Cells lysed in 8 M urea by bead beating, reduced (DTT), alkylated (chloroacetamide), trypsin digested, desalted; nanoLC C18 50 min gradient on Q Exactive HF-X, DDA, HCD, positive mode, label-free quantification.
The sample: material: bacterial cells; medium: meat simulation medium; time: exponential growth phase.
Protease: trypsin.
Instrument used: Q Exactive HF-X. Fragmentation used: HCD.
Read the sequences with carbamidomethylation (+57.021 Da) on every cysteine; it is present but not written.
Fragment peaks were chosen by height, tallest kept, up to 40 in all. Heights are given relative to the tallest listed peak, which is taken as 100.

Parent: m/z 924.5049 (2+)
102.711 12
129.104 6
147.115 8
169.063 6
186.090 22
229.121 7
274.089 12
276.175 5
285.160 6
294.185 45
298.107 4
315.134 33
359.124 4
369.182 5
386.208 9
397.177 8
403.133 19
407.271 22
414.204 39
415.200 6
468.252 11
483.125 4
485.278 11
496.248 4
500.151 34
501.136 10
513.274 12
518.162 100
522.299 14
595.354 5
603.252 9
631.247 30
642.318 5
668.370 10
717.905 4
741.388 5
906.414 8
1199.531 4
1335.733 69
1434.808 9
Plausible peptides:
1) GQEVVPSETQVVFTISK, 0.90
Chemical formula: C82H134N20O28
Precursor mass error: +14.9 ppm
Share of listed intensity explained: 41%
Backbone bonds with an ion: 6 of 16
Protein: non-specific serine/threonine protein kinase (pknB, A0AAW9JYJ3)
Position in protein: 475-491
Precursor neutral mass: 1846.995 Da
Fragment matches:
147.115 → y1 +K
595.354 → y5
1335.733 → y12
668.370 → y12++
1434.808 → y13 +V
717.905 → y13++
186.090 → b2 +GQ
315.134 → b3 +E
414.204 → b4 +V
513.274 → b5 +V
129.104 → y1-H2O
169.063 → b2-NH3
298.107 → b3-NH3
397.177 → b4-NH3
496.248 → b5-NH3
386.208 → a4
485.278 → a5
642.318 → internal-PSETQV